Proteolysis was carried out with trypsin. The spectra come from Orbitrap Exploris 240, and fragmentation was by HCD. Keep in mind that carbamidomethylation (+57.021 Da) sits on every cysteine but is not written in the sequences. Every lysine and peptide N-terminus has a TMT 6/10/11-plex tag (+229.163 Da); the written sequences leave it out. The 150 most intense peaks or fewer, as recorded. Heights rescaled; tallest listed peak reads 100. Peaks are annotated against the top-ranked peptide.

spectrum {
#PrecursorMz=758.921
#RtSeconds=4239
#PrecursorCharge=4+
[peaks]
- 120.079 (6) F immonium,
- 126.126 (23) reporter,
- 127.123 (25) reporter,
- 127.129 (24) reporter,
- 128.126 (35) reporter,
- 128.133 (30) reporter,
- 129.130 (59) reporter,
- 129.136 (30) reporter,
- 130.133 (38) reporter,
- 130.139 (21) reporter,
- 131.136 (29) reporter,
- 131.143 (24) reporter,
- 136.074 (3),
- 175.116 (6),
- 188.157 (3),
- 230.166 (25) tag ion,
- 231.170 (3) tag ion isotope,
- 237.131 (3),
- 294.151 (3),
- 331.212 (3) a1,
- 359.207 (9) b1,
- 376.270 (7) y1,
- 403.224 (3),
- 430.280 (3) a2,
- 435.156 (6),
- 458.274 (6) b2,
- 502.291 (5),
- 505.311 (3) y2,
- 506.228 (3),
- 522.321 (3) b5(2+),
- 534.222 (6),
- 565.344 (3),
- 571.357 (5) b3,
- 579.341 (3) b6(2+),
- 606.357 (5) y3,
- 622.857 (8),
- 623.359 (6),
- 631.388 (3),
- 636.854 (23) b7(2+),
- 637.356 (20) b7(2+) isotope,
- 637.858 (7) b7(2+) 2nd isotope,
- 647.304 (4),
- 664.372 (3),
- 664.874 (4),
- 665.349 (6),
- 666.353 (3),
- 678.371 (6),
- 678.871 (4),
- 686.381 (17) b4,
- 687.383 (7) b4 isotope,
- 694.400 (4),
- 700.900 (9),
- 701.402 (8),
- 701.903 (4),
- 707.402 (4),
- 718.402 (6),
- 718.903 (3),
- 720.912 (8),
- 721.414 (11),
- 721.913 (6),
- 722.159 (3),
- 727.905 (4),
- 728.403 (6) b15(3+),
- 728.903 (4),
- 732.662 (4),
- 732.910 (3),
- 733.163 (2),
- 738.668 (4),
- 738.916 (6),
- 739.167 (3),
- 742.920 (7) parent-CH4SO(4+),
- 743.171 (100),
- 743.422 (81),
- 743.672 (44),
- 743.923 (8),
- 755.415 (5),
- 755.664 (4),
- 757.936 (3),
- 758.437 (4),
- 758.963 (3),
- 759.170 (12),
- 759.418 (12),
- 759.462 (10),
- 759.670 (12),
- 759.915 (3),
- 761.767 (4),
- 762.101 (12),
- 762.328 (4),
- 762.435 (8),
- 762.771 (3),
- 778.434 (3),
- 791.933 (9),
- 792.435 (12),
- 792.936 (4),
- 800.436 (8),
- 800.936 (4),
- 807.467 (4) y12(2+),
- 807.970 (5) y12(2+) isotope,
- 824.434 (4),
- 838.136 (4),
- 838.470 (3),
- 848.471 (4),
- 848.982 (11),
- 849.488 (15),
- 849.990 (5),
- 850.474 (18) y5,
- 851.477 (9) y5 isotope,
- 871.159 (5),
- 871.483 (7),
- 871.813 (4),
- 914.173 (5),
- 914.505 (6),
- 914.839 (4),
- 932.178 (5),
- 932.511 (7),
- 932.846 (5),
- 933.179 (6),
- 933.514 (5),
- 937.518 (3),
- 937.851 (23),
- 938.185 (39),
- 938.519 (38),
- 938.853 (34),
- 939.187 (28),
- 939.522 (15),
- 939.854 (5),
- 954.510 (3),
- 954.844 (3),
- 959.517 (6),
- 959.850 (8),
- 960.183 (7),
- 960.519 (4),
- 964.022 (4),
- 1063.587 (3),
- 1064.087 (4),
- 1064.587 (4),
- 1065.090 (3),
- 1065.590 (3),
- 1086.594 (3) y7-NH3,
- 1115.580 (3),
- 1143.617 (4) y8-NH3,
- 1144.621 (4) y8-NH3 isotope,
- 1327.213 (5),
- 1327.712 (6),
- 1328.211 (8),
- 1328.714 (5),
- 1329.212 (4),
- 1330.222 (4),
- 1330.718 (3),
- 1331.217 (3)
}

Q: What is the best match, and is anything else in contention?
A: EVLDKNDM(+15.99)VQLLGPRPFTEK (almost certain)

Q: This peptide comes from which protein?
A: Mitochondrial inner membrane m-AAA protease component AFG3L2 (Afg3l2, Q8JZQ2), residues 733 to 752.

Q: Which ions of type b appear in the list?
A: b1, b2, b3, b4, b5, b6, b7 and b15.

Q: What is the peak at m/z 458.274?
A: At m/z 458.274 the ion is b2, which denotes the first 2 residues (EV), charge 1+.

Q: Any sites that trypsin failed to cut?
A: Yes; the enzyme missed 1, after K5.